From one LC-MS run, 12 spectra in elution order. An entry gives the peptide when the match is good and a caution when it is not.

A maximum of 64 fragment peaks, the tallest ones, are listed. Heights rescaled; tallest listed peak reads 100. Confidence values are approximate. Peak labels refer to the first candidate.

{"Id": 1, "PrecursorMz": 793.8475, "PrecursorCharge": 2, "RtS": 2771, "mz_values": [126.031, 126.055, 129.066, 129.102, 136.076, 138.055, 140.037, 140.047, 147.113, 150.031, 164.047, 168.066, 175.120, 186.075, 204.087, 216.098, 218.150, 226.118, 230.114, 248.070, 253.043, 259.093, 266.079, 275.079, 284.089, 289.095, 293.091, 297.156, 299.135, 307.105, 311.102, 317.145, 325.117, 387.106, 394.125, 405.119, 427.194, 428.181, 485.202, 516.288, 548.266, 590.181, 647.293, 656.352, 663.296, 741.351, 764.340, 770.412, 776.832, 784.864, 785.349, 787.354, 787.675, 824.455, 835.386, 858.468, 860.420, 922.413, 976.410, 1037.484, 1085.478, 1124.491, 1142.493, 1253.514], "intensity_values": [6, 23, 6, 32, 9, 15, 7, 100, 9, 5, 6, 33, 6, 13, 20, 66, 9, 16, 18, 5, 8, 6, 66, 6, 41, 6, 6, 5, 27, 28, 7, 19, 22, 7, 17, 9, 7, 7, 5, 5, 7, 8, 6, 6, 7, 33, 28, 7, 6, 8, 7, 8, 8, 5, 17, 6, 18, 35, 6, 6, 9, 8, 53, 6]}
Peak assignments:
m/z 548.266: y5
m/z 663.296: y6 +D
m/z 764.340: y7 +T
m/z 835.386: y8 +A
m/z 922.413: y9 +S
m/z 1085.478: y10 +Y
m/z 1142.493: y11 +G
m/z 216.098: b2 +TN
m/z 317.145: b3 +T
m/z 259.093: y2-NH3
m/z 1124.491: y11-H2O
m/z 1253.514: y12-NH3
m/z 299.135: b3-H2O
m/z 427.194: b4-H2O
m/z 428.181: b4-NH3
m/z 485.202: b5-NH3
m/z 647.293: b13-H2O²⁺
m/z 785.349: precursor-NH3²⁺
m/z 136.076: Imm-Y
What it could be: {"TNTQGYSATDKGSQE": "99%"}
Molecular formula: C63H99N19O29; Backbone bonds with an ion: 9 of 14; Source protein: Protein DD3-3 (NEMVEDRAFT_v1g237252, A7SGR6); Taxon: Nematostella vectensis; Cleavage: one end was not made by the enzyme

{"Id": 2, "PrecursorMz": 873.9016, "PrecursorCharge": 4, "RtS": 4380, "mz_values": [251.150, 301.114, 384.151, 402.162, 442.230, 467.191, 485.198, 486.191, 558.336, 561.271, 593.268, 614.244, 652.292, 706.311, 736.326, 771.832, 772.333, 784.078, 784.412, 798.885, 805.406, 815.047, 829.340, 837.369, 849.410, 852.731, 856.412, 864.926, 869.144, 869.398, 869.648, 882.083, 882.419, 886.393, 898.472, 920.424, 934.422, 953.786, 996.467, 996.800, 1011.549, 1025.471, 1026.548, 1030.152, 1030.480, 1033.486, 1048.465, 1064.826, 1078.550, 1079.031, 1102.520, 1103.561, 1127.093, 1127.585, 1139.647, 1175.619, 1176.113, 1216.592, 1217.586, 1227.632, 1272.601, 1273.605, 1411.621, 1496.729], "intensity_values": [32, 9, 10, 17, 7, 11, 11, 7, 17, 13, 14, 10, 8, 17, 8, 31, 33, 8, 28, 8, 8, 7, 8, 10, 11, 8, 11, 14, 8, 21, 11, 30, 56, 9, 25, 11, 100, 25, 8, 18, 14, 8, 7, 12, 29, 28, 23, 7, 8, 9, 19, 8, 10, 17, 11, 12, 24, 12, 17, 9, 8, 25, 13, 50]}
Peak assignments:
m/z 652.292: y6
m/z 837.369: y8 +GQ
m/z 934.422: y9 +P
m/z 1048.465: y10 +N
m/z 593.268: y11²⁺ +H
m/z 1411.621: y13 +PE
m/z 706.311: y13²⁺
m/z 771.832: y14²⁺ +M
m/z 829.340: y15²⁺ +D
m/z 1033.486: y19²⁺
m/z 1216.592: y22²⁺ +TKH
m/z 882.083: y24³⁺ +PD
m/z 920.424: y25³⁺ +D
m/z 996.467: y27³⁺ +EV
m/z 1030.152: y28³⁺ +T
m/z 301.114: b3 +DAN
m/z 402.162: b4 +T
m/z 852.731: b23³⁺
m/z 384.151: b4-H2O
m/z 485.198: b5-H2O
m/z 486.191: b5-NH3
m/z 614.244: b6-H2O
m/z 442.230: internal PDTK
m/z 772.333: y14²⁺ 13C
m/z 882.419: y24³⁺ 13C
m/z 996.800: y27³⁺ 13C
m/z 1030.480: y28³⁺ 13C
What it could be: {"DANTTEVDPDTKHPVVIDMPEHNPGQMGGTMR via the M+3 peak": "90%"}
Molecular formula: C144H229N43O52S3; Backbone bonds with an ion: 15 of 31; Source protein: CTP synthase (NEMVEDRAFT_v1g239752, A7RPD3); Taxon: Nematostella vectensis

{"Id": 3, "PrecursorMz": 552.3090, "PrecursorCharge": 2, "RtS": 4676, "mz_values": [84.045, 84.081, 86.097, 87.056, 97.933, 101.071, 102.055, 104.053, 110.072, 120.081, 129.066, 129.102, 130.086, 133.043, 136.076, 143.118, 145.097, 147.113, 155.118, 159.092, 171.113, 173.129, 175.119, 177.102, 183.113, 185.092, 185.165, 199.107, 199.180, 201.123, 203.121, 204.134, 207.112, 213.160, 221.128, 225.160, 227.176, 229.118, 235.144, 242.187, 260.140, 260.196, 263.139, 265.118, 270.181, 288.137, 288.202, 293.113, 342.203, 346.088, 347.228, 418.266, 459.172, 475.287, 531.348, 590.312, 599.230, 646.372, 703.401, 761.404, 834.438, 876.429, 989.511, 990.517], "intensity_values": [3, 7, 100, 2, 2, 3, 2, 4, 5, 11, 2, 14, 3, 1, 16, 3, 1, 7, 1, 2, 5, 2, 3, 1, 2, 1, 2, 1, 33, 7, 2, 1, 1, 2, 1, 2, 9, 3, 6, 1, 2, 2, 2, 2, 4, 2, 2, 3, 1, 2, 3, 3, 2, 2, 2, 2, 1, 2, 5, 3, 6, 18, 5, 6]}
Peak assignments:
m/z 147.113: y1 +K
m/z 260.196: y2 +I
m/z 347.228: y3 +S
m/z 418.266: y4 +A
m/z 531.348: y5 +I
m/z 646.372: y6 +D
m/z 761.404: y7 +D
m/z 876.429: y8 +D
m/z 989.511: y9 +L
m/z 227.176: b2 +IL
m/z 342.203: b3 +D
m/z 129.102: y1-H2O
m/z 130.086: y1-NH3
m/z 242.187: y2-H2O
m/z 199.180: a2
m/z 173.129: internal SI-CO
m/z 183.113: internal SI-H2O
m/z 201.123: internal SI
m/z 229.118: internal LD
m/z 346.088: internal DDD
m/z 459.172: internal LDDD
m/z 84.081: Imm-K-NH3
m/z 86.097: Imm-L/I
m/z 990.517: y9 13C
What it could be: {"ILDDDIASIK via the M+1 peak": "90%"}
Molecular formula: C48H83N11O18; Backbone bonds with an ion: 9 of 9; Source protein: Aminotransferase class I/classII large domain-containing protein (NEMVEDRAFT_v1g113623, A7SCT4); Taxon: Nematostella vectensis

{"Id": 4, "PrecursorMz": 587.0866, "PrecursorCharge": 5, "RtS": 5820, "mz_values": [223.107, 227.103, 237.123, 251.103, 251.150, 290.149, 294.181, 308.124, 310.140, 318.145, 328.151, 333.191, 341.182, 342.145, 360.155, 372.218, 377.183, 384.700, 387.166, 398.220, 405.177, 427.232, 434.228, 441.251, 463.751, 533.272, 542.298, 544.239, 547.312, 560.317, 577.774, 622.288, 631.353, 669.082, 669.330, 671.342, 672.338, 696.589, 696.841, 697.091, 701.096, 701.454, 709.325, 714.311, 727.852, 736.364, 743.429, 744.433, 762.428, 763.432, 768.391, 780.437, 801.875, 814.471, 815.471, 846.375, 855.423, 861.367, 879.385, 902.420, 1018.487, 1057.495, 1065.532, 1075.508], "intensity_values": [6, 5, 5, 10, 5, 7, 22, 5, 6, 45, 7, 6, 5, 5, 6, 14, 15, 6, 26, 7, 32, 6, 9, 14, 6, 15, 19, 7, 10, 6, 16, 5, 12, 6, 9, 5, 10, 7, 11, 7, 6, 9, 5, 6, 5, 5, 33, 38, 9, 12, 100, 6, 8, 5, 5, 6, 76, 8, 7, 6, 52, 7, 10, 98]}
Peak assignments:
m/z 333.191: y2 +WK
m/z 427.232: y6²⁺
m/z 1065.532: y8 +PD
m/z 533.272: y8²⁺
m/z 902.420: y14²⁺
m/z 801.875: b12²⁺
m/z 736.364: b17³⁺
m/z 290.149: y4-H2O²⁺
What it could be: {"MQMRPWLK(+57.02)IDMDYTPDKQYTWK": "15%", "(+57.02)-MQMRPWLKIDMDYTPDKQYTWK": "10%"}

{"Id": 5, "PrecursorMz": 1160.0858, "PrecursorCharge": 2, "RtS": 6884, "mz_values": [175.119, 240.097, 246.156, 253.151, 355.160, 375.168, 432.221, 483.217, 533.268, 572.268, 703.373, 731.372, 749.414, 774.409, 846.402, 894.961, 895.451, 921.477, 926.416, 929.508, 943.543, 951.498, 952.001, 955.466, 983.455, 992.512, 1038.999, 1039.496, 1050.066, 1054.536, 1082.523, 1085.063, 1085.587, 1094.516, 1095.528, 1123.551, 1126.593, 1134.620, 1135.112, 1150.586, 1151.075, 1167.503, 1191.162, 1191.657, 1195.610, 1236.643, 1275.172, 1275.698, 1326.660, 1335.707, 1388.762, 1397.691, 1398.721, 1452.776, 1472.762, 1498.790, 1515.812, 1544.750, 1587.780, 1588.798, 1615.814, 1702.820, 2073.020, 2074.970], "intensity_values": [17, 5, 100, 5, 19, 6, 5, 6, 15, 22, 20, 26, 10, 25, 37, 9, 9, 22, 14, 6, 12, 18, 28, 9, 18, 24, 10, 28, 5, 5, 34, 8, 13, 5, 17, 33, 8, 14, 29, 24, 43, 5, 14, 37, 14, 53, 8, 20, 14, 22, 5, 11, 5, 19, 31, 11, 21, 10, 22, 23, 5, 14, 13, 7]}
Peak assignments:
m/z 175.119: y1 +R
m/z 246.156: y2 +A
m/z 432.221: y4 +AD
m/z 533.268: y5 +T
m/z 703.373: y7 +GL
m/z 774.409: y8 +A
m/z 921.477: y9 +F
m/z 992.512: y10 +A
m/z 1123.551: y11 +M
m/z 1236.643: y12 +L
m/z 1335.707: y13 +V
m/z 1472.762: y14 +H
m/z 1587.780: y15 +D
m/z 1702.820: y16 +D
m/z 1038.999: y19²⁺ +C(+57.02)TL
m/z 1095.528: y20²⁺ +I
m/z 731.372: b6
m/z 846.402: b7 +D
m/z 983.455: b8 +H
m/z 1082.523: b9 +V
m/z 1195.610: b10 +L
m/z 1326.660: b11 +M
m/z 1397.691: b12 +A
m/z 1544.750: b13 +F
m/z 1615.814: b14 +A
m/z 2073.020: b19
m/z 955.466: a8
m/z 1054.536: a9
m/z 1150.586: precursor-H2O²⁺
m/z 1151.075: precursor-NH3²⁺
m/z 375.168: internal IC(+57.02)T
m/z 1039.496: y19²⁺ 13C
What it could be: {"KIC(+57.02)TLDDHVLMAFAGLTADAR via the M+1 peak": "99%"}
Molecular formula: C100H164N28O31S2; Backbone bonds with an ion: 16 of 20; Source protein: Proteasome subunit alpha type (NEMVEDRAFT_v1g179894, A7RMQ8); Taxon: Nematostella vectensis

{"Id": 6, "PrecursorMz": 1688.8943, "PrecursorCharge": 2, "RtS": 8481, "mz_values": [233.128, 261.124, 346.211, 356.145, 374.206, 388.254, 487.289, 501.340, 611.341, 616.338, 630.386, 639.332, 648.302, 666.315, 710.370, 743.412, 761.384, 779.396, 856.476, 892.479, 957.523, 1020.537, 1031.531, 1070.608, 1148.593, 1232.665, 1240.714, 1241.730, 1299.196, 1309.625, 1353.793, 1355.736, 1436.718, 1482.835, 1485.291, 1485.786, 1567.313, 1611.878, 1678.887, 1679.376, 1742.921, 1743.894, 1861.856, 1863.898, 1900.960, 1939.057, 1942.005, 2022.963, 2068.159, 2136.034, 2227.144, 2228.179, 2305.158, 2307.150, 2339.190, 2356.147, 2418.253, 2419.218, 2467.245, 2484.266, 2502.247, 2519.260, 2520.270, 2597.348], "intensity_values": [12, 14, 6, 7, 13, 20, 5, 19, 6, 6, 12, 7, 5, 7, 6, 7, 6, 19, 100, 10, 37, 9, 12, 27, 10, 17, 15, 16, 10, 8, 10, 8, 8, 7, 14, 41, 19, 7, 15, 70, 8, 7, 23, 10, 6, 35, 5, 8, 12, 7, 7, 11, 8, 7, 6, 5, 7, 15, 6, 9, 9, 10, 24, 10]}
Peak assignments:
m/z 388.254: y4
m/z 501.340: y5 +L
m/z 630.386: y6 +E
m/z 856.476: y8 +PE
m/z 957.523: y9 +T
m/z 1070.608: y10 +L
m/z 1240.714: y12 +GI
m/z 1353.793: y13 +L
m/z 1482.835: y14 +E
m/z 1611.878: y15 +E
m/z 1742.921: y16 +M
m/z 1939.057: y18 +PV
m/z 2227.144: y20 +C(+57.02)K
m/z 2484.266: y22 +QQ(+0.98)
m/z 2597.348: y23 +L
m/z 1485.786: y26²⁺ +PYI
m/z 1567.313: y27²⁺ +Y
m/z 666.315: b5
m/z 779.396: b6 +I
m/z 892.479: b7 +L
m/z 1020.537: b8 +Q
m/z 2022.963: b16
m/z 2136.034: b17 +L
m/z 2419.218: b20 +GIL
m/z 2520.270: b21 +T
m/z 2339.190: y21-NH3
m/z 2467.245: y22-NH3
m/z 648.302: b5-H2O
m/z 761.384: b6-H2O
m/z 2502.247: b21-H2O
m/z 1679.376: precursor-H2O²⁺
m/z 233.128: internal YP-CO
m/z 261.124: internal YP
m/z 356.145: internal PEE
m/z 374.206: internal IYP
m/z 487.289: internal PYIL
m/z 639.332: internal PEELGL
What it could be: {"EIYPYILQQ(+0.98)C(+57.02)KPVMEELGILTPEELGLAK via the M+1 peak": "90%"}
Molecular formula: C154H247N33O47S2; Backbone bonds with an ion: 19 of 28; Source protein: Cytochrome c oxidase subunit 5A, mitochondrial (NEMVEDRAFT_v1g175253, A7SX99); Taxon: Nematostella vectensis

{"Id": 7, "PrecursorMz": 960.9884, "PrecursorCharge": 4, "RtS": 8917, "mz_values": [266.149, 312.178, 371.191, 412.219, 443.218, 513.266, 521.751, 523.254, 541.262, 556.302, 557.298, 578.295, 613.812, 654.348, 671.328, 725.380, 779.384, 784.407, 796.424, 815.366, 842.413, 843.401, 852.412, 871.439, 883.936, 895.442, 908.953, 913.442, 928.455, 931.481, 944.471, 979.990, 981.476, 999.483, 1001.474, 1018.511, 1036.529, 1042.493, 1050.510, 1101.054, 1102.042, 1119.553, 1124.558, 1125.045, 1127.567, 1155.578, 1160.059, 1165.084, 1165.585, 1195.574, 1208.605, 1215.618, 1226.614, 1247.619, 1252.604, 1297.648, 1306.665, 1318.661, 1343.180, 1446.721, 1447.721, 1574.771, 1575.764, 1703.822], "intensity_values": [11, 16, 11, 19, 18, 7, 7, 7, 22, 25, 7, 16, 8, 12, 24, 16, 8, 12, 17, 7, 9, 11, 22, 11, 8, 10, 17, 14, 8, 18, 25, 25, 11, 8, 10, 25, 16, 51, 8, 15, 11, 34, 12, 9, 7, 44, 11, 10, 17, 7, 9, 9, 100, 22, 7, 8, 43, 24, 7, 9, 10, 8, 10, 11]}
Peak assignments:
m/z 312.178: y2 +HR
m/z 443.218: y3 +M
m/z 556.302: y4 +L
m/z 671.328: y5 +D
m/z 784.407: y6 +I
m/z 931.481: y7 +F
m/z 1018.511: y8 +S
m/z 1119.553: y9 +T
m/z 1247.619: y10 +Q
m/z 1318.661: y11 +A
m/z 1446.721: y12 +Q
m/z 1574.771: y13 +Q
m/z 1703.822: y14 +E
m/z 852.412: y14²⁺
m/z 908.953: y15²⁺ +L
m/z 944.471: y16²⁺ +A
m/z 979.990: y17²⁺ +A
m/z 1036.529: y18²⁺ +L
m/z 1101.054: y19²⁺ +E
m/z 1165.084: y20²⁺ +Q
m/z 1306.665: y23²⁺ +PSV
m/z 871.439: y23³⁺
m/z 371.191: b7²⁺
m/z 842.413: b8 +T
m/z 1042.493: b10 +AE
m/z 521.751: b10²⁺
m/z 1155.578: b11 +L
m/z 578.295: b11²⁺
m/z 1226.614: b12 +A
m/z 613.812: b12²⁺
m/z 883.936: b17²⁺
m/z 779.384: y13-NH3²⁺
m/z 843.401: y14-H2O²⁺
m/z 1297.648: y23-H2O²⁺
m/z 895.442: b9-H2O
m/z 1208.605: b12-H2O
m/z 412.219: internal PSVQ
m/z 541.262: internal PSVQE
m/z 654.348: internal PSVQEL
m/z 1165.585: y20²⁺ 13C
m/z 1447.721: y12 13C
m/z 1575.764: y13 13C
What it could be: {"GAVFQTHTAELAPSVQELAALEQQAQTSFIDLMHR via the M+3 peak": "99%"}
Molecular formula: C168H265N47O54S; Backbone bonds with an ion: 24 of 34; Source protein: ATP-dependent RNA helicase (NEMVEDRAFT_v1g199320, A7RMK9); Taxon: Nematostella vectensis

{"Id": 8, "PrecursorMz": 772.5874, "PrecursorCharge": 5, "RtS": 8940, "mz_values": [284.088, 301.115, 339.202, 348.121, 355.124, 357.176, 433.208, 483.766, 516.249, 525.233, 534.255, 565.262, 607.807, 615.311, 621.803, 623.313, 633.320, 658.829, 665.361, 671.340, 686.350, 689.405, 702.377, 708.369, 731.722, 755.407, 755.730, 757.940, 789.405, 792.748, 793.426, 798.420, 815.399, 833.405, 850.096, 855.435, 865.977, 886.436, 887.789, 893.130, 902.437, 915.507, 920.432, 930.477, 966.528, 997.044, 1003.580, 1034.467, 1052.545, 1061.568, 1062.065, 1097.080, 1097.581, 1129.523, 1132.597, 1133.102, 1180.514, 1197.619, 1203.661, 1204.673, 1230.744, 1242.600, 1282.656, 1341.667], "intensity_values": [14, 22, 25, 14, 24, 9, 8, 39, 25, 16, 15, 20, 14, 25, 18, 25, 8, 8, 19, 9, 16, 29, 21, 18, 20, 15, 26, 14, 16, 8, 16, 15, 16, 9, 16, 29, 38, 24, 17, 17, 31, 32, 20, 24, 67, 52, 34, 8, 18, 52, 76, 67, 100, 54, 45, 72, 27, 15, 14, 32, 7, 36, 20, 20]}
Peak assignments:
m/z 1003.580: y8
m/z 1230.744: y10 +VK
m/z 689.405: y11²⁺ +F
m/z 757.940: y12²⁺ +H
m/z 865.977: y14²⁺ +SE
m/z 915.507: y15²⁺ +V
m/z 997.044: y16²⁺ +Y
m/z 1061.568: y17²⁺ +E
m/z 1097.080: y18²⁺ +A
m/z 731.722: y18³⁺
m/z 1132.597: y19²⁺ +A
m/z 755.407: y19³⁺
m/z 798.420: y20³⁺ +E
m/z 1282.656: y22²⁺ +GN
m/z 855.435: y22³⁺
m/z 893.130: y23³⁺ +L
m/z 433.208: b4
m/z 534.255: b5 +T
m/z 633.320: b6 +V
m/z 833.405: b8 +AE
m/z 920.432: b9 +S
m/z 1180.514: b11 +ME
m/z 1052.545: y17-H2O²⁺
m/z 516.249: b5-H2O
m/z 615.311: b6-H2O
m/z 686.350: b7-H2O
m/z 815.399: b8-H2O
m/z 902.437: b9-H2O
m/z 301.115: internal GNE
m/z 348.121: internal ESM
m/z 1062.065: y17²⁺ 13C
m/z 1097.581: y18²⁺ 13C
m/z 1133.102: y19²⁺ 13C
What it could be: {"FGVETVAESMELGNEAAEYVSEHFVKPIKLEFEK via the M+2 peak": "98%"}
Molecular formula: C175H266N40O56S; Backbone bonds with an ion: 18 of 33; Source protein: DNA polymerase (NEMVEDRAFT_v1g233970, A7RH52); Taxon: Nematostella vectensis

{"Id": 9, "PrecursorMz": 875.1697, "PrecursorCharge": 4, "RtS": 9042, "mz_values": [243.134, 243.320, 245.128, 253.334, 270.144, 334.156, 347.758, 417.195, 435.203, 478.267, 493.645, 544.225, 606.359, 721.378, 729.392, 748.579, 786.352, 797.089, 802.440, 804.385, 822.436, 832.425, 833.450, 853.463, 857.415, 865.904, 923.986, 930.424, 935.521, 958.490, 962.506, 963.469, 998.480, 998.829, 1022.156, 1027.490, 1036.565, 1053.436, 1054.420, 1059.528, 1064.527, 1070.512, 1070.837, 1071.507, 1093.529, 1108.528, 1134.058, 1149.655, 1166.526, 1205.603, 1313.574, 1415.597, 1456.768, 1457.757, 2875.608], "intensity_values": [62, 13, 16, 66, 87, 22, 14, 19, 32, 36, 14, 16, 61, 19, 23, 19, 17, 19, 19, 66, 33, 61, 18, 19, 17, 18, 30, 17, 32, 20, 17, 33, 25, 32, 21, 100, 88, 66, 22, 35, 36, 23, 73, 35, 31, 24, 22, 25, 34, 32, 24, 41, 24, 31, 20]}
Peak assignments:
m/z 478.267: y4
m/z 606.359: y5 +K
m/z 721.378: y6 +D
m/z 822.436: y7 +T
m/z 935.521: y8 +L
m/z 1036.565: y9 +T
m/z 1149.655: y10 +L
m/z 1456.768: y12 +C(+57.02)F
m/z 417.195: b4
m/z 270.144: b3-H2O
What it could be: {"SSIESGNMMFHYILENSVC(+57.02)FLTLTDKPFSK via the M+2 peak": "40%", "SSIESGNMMFHYILEN(+0.98)SVC(+57.02)FLTLTDKPFSK via the M+1 peak": "25%", "SSIESGN(+0.98)MMFHYILENSVC(+57.02)FLTLTDKPFSK via the M+1 peak": "25%"}
Source protein: Vesicle-trafficking protein SEC22b (NEMVEDRAFT_v1g165401, A7S1V0); Taxon: Nematostella vectensis

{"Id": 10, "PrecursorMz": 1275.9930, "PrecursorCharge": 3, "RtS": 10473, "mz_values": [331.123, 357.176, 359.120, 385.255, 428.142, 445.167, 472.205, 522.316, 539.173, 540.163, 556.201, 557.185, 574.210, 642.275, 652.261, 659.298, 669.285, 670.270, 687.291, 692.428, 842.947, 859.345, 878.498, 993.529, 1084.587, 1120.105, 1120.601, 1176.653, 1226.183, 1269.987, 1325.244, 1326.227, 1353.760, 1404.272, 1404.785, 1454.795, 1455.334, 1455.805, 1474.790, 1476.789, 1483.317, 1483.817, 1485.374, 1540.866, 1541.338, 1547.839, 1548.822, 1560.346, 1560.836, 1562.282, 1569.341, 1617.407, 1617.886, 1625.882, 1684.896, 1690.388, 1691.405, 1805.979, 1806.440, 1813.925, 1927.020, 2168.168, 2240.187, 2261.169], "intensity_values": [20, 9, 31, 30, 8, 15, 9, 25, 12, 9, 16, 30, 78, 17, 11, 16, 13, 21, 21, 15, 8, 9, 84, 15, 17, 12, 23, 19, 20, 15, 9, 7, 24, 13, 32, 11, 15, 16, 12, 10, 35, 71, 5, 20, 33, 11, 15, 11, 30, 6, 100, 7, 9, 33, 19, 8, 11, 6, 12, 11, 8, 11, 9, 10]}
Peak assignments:
m/z 385.255: y3 +PIR
m/z 522.316: y4 +H
m/z 692.428: y6 +GI
m/z 878.498: y7 +W
m/z 993.529: y8 +D
m/z 1476.789: y12
m/z 1547.839: y13 +A
m/z 1684.896: y14 +H
m/z 842.947: y14²⁺
m/z 1813.925: y15 +E
m/z 1927.020: y16 +L
m/z 2168.168: y19 +GAL
m/z 1084.587: y19²⁺
m/z 1120.105: y20²⁺ +A
m/z 1176.653: y21²⁺ +L
m/z 1226.183: y22²⁺ +V
m/z 1325.244: y24²⁺ +VV
m/z 1353.760: y25²⁺ +G
m/z 1404.272: y26²⁺ +T
m/z 1454.795: y27²⁺ +T
m/z 1483.317: y28²⁺ +G
m/z 1569.341: y30²⁺ +GD
m/z 1625.882: y31²⁺ +I
m/z 1690.388: y32²⁺ +E
m/z 331.123: b3 +SQD
m/z 445.167: b4 +N
m/z 574.210: b5 +E
m/z 687.291: b6 +I
m/z 859.345: b8 +GD
m/z 1474.790: y28-NH3²⁺
m/z 1560.346: y30-H2O²⁺
m/z 1560.836: y30-NH3²⁺
m/z 428.142: b4-NH3
m/z 556.201: b5-H2O
m/z 557.185: b5-NH3
m/z 669.285: b6-H2O
m/z 670.270: b6-NH3
m/z 659.298: a6
m/z 357.176: internal NEI
m/z 359.120: internal DNE
m/z 472.205: internal DNEI
m/z 1120.601: y20²⁺ 13C
m/z 1404.785: y26²⁺ 13C
m/z 1483.817: y28²⁺ 13C
What it could be: {"SQDNEIGDGTTGVVVLAGALLEHAEQLLDWGIHPIR via the M+2 peak": "99%"}
Molecular formula: C168H267N47O55; Backbone bonds with an ion: 23 of 35

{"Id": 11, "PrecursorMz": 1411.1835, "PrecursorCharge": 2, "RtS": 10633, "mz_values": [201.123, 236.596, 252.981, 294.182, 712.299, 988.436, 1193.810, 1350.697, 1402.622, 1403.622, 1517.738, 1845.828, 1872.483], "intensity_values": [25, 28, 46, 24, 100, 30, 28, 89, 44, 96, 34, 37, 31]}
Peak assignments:
m/z 294.182: y2 +FK
m/z 712.299: y6
m/z 988.436: y8 +YL
m/z 1402.622: y12
m/z 201.123: a2
m/z 1403.622: y12 13C
What it could be: {"DIDNYQLLTDILGIEDYLGDMDFK via the M+2 peak": "55%"}

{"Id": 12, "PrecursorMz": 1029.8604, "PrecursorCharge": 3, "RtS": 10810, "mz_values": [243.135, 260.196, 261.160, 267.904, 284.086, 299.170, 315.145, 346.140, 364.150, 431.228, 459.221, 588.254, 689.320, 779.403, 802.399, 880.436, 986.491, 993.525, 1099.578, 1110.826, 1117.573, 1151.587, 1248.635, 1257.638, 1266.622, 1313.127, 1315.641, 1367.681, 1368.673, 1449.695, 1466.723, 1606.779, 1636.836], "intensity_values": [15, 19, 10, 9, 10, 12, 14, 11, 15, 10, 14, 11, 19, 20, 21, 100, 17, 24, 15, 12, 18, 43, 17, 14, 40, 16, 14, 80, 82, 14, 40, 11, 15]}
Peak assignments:
m/z 260.196: y2 +LK
m/z 779.403: y6
m/z 880.436: y7 +T
m/z 993.525: y8 +I
m/z 1151.587: y10 +GT
m/z 1266.622: y11 +D
m/z 1367.681: y12 +T
m/z 1466.723: y13 +V
m/z 1636.836: y15 +GL
m/z 364.150: b3 +ESF
m/z 1449.695: y13-NH3
m/z 346.140: b3-H2O
m/z 459.221: b4-H2O
m/z 689.320: b6-H2O
m/z 802.399: b7-H2O
m/z 1117.573: b10-H2O
m/z 243.135: internal LE
m/z 261.160: internal FL
m/z 299.170: internal QGL
m/z 315.145: internal WQ
m/z 1368.673: y12 13C
What it could be: {"ESFLETLTTLWQGLVTDGTITQDEFLK via the M+2 peak": "90%"}
Molecular formula: C140H217N31O47; Backbone bonds with an ion: 10 of 26; Source protein: Uncharacterized protein (NEMVEDRAFT_v1g205929, A7S2U5); Taxon: Nematostella vectensis

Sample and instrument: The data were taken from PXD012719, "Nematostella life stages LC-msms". Species sampled: Nematostella vectensis. The proteins had been digested by trypsin. Setup: Q Exactive, HCD.